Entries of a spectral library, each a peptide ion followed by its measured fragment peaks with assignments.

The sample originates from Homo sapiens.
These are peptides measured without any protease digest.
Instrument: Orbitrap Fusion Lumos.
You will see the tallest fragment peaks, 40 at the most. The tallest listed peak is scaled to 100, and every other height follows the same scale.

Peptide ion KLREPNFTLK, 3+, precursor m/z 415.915
120.08 21 imm(F)
122.08 5
129.10 49 y1-H2O
130.09 26 y1-NH3
136.08 8
147.11 29 y1
260.20 10 y2
361.24 7 y3
482.31 10
508.31 8 y4
510.30 13 b4-NH3
610.33 6
693.40 9
721.40 38 b6-NH3
738.43 12 b6
757.40 6
830.45 5
840.43 6
840.47 16
857.50 11 a7
858.44 14
868.47 21 b7-NH3
885.50 17 b7
936.52 12
941.52 11
951.51 26
958.54 9 a8
964.52 9
968.53 19 b8-H2O
969.52 16 b8-NH3
971.53 9
986.54 21 b8
1004.55 14 y8
1035.59 13
1099.61 19
1117.63 100 y9
1210.67 9
1228.70 58
1245.73 23 precursor
1743.09 6
Est. probability: 99%

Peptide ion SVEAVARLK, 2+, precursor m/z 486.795
122.08 3
129.10 10 y1-H2O
147.11 3 y1
157.10 1
159.11 38 a2
161.00 16
187.11 21 b2
219.01 2
221.01 9
226.15 1
244.17 2 y4 2+
253.08 3
254.99 2
314.99 65
316.15 8 b3
365.24 4
366.21 5
387.19 5 b4
399.27 1 y3-NH3
408.98 34
416.30 2 y3
443.74 3
529.35 1
586.40 17 y5
657.44 33 y6
658.39 2
668.45 5
692.42 2
713.40 2 b7
720.41 6
768.47 29 y7-H2O
769.46 3
786.48 100 y7
789.42 5
812.41 2
814.42 2
826.48 1 b8
885.55 7 y8
954.57 2
972.58 71 precursor
Est. probability: 99%

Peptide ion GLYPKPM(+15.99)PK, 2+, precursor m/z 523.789
122.08 2
129.10 15 y1-H2O
136.08 39 imm(Y)
143.12 8 a2
171.11 5 b2
226.15 8 y2-H2O
244.17 5 y2
245.10 2 int. PM(+15.99)
289.15 2
334.18 3 b3
424.25 2 y4-CH4SO
470.24 5 y4-H2O
488.25 21 y4
491.29 1
506.27 2
514.78 1 precursor-H2O 2+
585.38 2
616.35 5 y5
633.30 1
649.40 16 y6-CH4SO
695.39 4
713.40 89 y6
803.41 3 b7
812.47 12 y7-CH4SO
858.45 2
876.46 49 y7
882.59 2
982.57 17
1028.64 3
1046.57 100 precursor
Est. probability: 99%

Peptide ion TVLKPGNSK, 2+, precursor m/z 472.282
110.07 3
129.10 100 y1-H2O
130.09 3 y1-NH3
147.11 4 y1
157.10 3
173.13 53 a2
200.14 4
201.12 31 b2
226.15 15 int. KP
228.17 3
242.19 11 int. LK
257.20 5
327.20 3
354.25 3
415.27 3
421.76 5 y8 2+
484.25 6 y5-H2O
485.24 3 y5-NH3
496.32 3
502.26 76 y5
518.11 3
521.51 4
529.33 4
530.33 7
603.34 6
630.36 26 y6
658.43 4
716.43 3
726.42 4 y7-NH3
740.48 7
743.44 80 y7
786.53 13
793.51 4
811.52 15
899.53 3
925.54 7
942.61 56
943.55 81 precursor
1171.62 6
1284.71 14
Est. probability: 99%

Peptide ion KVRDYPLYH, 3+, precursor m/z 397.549
110.07 46 imm(H)
120.08 7
129.10 25
136.08 68 imm(Y)
147.11 7
156.08 100 y1
183.15 10
205.65 10
211.14 6 b2-NH3
266.82 9
298.68 6
301.13 6 y2-H2O
309.17 9
319.14 38 y2
344.86 7
374.21 5 int. YPL
380.21 7 b6 2+
391.21 9
422.76 7
432.22 7 y3
482.27 70 b4-NH3
499.30 7 b4
529.27 24 y4
534.27 16 int. VRDY
617.34 9
634.37 5 a5
645.34 36 b5-NH3
662.36 8 b5
716.41 13
741.40 24 b6-H2O
744.40 24
827.48 8
844.50 6 a7
855.47 9 b7-NH3
872.50 6 b7
879.47 25
907.47 38
1062.53 40 y8
1078.57 26
1173.60 37
Est. probability: 99%

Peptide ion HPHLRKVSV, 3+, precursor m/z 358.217
110.07 100 imm(H)
118.09 10 y1
120.08 4
129.10 19
147.11 4
159.11 9
166.06 6
178.15 5
205.12 8 y2
207.12 5 a2
235.12 33 b2
275.17 5
279.96 5
280.85 5
323.87 5
325.19 4
343.21 4
352.24 11
354.17 5 b3-H2O
361.23 4
395.75 5
412.26 4
436.28 4
460.77 4
472.29 8
478.28 8 b8 2+
497.35 4 int. LRKV
584.39 5
588.38 4 y5
632.40 6 int. PHLRK
701.47 22 y6
731.47 16 int. PHLRKV
739.46 14
818.50 20
836.51 20
838.52 36 y7
889.57 24
935.57 34 y8
969.60 10
1027.72 4
Est. probability: 98%